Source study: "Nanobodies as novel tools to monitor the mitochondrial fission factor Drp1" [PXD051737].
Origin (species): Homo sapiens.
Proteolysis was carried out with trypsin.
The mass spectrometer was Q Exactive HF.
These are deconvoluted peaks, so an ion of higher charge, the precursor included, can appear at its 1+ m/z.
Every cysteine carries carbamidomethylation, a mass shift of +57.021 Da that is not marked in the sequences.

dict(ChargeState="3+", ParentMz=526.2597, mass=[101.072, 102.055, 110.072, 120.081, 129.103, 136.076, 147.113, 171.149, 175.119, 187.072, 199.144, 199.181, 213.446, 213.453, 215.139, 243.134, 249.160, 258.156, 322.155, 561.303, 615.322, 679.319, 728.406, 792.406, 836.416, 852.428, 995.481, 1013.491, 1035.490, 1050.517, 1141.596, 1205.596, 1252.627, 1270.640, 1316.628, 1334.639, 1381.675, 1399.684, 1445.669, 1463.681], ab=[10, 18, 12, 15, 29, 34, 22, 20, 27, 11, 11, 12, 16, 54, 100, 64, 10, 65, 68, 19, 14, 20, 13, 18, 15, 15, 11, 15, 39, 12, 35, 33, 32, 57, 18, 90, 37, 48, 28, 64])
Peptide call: IEEGLDQINKDM(ox)R
Assignment confidence: 99%
Calculated monoisotopic mass: 1575.7563 Da
Intensity explained: 68%
Source protein: Synaptosomal-associated protein 23 (SNAP23, O00161)
Taxon: Homo sapiens
Observed mass: 1575.757 Da
Order taken from the database: G4-L5, D6-Q7, N9-D11
Labelled peaks:
- 215.14: a2
- 1334.64: y11
- 322.16: y2
- 258.16: y2-CH4SO
- 1463.68: y12
- 243.13: b2
- 1270.64: y11-CH4SO
- 1399.68: y12-CH4SO
- 1035.49: y8
- 1141.60: y10-CH4SO
- 1205.60: y10
- 1445.67: y12-H2O
- 175.12: y1
- 679.32: y5
- 792.41: y6
- 102.06: imm. E
- 1316.63: y11-H2O
- 615.32: y5-CH4SO
- 728.41: y6-CH4SO
- 187.07: int. EG
- 101.07: imm. Q